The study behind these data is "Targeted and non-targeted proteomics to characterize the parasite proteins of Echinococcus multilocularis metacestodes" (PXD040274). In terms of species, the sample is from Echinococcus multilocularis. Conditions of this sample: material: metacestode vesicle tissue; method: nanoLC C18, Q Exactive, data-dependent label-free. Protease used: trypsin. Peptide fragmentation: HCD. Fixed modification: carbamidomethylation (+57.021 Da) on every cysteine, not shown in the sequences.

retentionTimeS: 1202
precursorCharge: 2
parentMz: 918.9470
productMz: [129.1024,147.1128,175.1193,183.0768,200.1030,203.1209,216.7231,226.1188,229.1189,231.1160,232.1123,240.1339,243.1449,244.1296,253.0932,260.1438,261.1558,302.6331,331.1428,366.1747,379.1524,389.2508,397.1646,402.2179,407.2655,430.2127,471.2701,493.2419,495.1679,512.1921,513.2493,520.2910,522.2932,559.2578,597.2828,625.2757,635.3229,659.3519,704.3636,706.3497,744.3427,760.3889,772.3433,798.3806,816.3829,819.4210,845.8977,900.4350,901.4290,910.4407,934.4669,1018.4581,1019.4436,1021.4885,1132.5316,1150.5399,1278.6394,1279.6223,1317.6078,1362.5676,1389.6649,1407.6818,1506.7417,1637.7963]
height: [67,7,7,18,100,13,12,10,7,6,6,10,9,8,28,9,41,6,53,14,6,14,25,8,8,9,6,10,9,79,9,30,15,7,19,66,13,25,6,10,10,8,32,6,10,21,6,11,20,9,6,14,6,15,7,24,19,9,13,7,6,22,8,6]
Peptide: AQMVEKESDLADMKNK
Probability: 99%
Close rivals: n/a
Chemical formula: C75H129N21O28S2; Monoisotopic mass: 1835.8757 Da; Precursor error: +2.0 ppm; Backbone bonds with an ion: 14 of 15; Stretches of unproven order: A1-Q2
Annotated peaks: y1 at 147.1128, y2 at 261.1558, y3 at 389.2508, y4 at 520.2910, y5 at 635.3229, y6 at 706.3497, y8 at 934.4669, y9 at 1021.4885, y10 at 1150.5399, y11 at 1278.6394, y12 at 1407.6818, y13 at 1506.7417, y14 at 1637.7963, b2 at 200.1030, b3 at 331.1428, b4 at 430.2127, b5 at 559.2578, b7 at 816.3829, b9 at 1018.4581, b12 at 1317.6078, b15 2+ at 845.8977, y1-H2O at 129.1024, y2-H2O at 243.1449, y2-NH3 at 244.1296, y10-H2O at 1132.5316, y12-H2O at 1389.6649, b2-NH3 at 183.0768, b7-H2O at 798.3806, a4 at 402.2179, precursor-NH3 2+ at 910.4407, int(MV-CO) at 203.1209, int(VE) at 229.1189, int(MV) at 231.1160, int(MK) at 260.1438